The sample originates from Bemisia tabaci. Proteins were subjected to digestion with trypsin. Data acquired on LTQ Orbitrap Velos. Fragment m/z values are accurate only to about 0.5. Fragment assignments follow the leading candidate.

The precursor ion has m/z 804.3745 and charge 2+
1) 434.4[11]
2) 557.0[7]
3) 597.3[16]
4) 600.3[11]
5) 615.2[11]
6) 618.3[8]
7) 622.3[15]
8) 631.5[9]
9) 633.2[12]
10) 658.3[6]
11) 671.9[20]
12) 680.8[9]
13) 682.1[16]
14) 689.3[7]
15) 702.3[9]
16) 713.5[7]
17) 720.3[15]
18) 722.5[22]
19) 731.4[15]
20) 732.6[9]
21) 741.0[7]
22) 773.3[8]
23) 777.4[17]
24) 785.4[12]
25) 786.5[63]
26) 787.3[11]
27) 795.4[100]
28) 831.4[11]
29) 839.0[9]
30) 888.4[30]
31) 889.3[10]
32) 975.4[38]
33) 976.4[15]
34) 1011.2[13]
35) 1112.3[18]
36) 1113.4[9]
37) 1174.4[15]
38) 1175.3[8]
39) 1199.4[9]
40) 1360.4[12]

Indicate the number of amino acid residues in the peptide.
15 amino acid residues.

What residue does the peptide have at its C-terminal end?
K = lysine.

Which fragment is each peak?
y4 434.4, y10(2+) 557.0, y5 597.3, y11(2+) 600.3, b6-H2O 615.2, b6 633.2, b13(2+) 680.8, y12(2+) 682.1, b7-H2O 702.3, b7 720.3, b14(2+) 731.4, b8 777.4, prec-H2O(2+) 795.4, y7 831.4, y8 888.4, y8 iso1 889.3, y9 975.4, y9 iso1 976.4, b10 1011.2, y10 1112.3, y10 iso1 1113.4, b11 1174.4, b11 iso1 1175.3, y11 1199.4, b13 1360.4

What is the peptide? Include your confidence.
1. SGTYSHSGPHYSVTK, secure, 99%

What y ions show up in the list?
y4, y5, y7, y8, y9, y10, y11 and y12.